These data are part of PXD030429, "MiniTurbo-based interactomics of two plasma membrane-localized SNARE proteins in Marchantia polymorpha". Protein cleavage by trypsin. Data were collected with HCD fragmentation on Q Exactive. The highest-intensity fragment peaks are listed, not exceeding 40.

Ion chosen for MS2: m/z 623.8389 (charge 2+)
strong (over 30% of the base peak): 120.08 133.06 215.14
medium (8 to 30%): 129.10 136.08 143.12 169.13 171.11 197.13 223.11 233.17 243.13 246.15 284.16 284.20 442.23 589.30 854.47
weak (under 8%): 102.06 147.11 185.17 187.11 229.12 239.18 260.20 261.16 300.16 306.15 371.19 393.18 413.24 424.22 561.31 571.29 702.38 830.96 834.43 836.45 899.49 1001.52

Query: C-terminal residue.
Asparagine, symbol N.

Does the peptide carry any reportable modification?
No, none.

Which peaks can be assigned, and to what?
- y1 +N, 133.06
- y2 +I, 246.15
- y8, 834.43
- b2 +GL, 171.11
- b3 +I, 284.20
- b4 +E, 413.24
- b9, 854.47
- b10 +F, 1001.52
- y2-17, 229.12
- b9-18, 836.45
- a2, 143.12
- internal PV-28, 169.13
- internal VS, 187.11
- internal PV, 197.13
- internal IE-28, 215.14
- internal FI-28, 233.17
- internal IE, 243.13
- internal FI, 261.16
- internal PVS, 284.16
- internal SAF, 306.15
- internal PVSS, 371.19
- internal SSAF, 393.18
- internal PVSSA, 442.23
- internal PVSSAF, 589.30
- Imm-E, 102.06
- Imm-F, 120.08

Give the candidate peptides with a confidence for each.
GLIEPVSSAFIN (0.99)

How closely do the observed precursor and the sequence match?
The computed m/z is 623.8375; the error is therefore +2.2 ppm.

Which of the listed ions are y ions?
y1, y2 and y8.

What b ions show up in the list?
b2, b3, b4, b9 and b10.